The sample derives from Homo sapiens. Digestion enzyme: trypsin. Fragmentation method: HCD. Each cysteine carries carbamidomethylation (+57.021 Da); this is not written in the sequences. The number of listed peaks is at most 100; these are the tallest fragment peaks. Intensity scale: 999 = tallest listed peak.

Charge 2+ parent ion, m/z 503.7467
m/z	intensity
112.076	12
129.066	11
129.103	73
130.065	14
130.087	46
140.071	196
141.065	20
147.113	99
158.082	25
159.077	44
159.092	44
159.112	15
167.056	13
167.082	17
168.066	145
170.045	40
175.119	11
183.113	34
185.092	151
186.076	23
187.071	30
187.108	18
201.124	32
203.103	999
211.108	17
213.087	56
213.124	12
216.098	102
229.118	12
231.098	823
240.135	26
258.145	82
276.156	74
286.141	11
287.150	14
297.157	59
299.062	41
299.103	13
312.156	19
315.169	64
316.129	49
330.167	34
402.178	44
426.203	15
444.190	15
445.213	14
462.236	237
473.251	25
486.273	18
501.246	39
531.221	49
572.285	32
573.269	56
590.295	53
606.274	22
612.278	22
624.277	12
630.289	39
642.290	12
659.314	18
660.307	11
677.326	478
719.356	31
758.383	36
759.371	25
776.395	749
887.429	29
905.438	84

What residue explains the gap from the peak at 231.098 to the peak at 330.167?
Measured gap 99.069 versus residue mass 99.068: a match to valine (V).

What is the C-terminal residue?
It is lysine (K).

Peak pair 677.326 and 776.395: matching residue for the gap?
A residue mass of 99.068, that of valine (V), matches the observed gap of 99.069.

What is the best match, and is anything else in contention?
TEVSQWEK
P(correct): 99%

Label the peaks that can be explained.
  129.103 y(1)-H2O
  130.087 y(1)-NH3
  147.113 y(1)
  159.092 immonium W
  159.112 int. VS-CO
  187.108 int. VS
  201.124 int. EV-CO
  203.103 a(2)
  211.108 int. EV-H2O
  213.087 b(2)-H2O
  216.098 int. SQ
  229.118 int. EV
  231.098 b(2)
  258.145 y(2)-H2O
  276.156 y(2)
  297.157 int. VSQ-H2O
  312.156 b(3)-H2O
  315.169 int. VSQ
  316.129 int. WE
  330.167 b(3)
  402.178 int. SQW
  444.190 int. QWE
  445.213 y(3)-NH3
  462.236 y(3)
  501.246 int. VSQW
  531.221 int. SQWE
  572.285 y(4)-H2O
  573.269 y(4)-NH3
  590.295 y(4)
  659.314 y(5)-H2O
  677.326 y(5)
  758.383 y(6)-H2O
  759.371 y(6)-NH3
  776.395 y(6)
  887.429 y(7)-H2O
  905.438 y(7)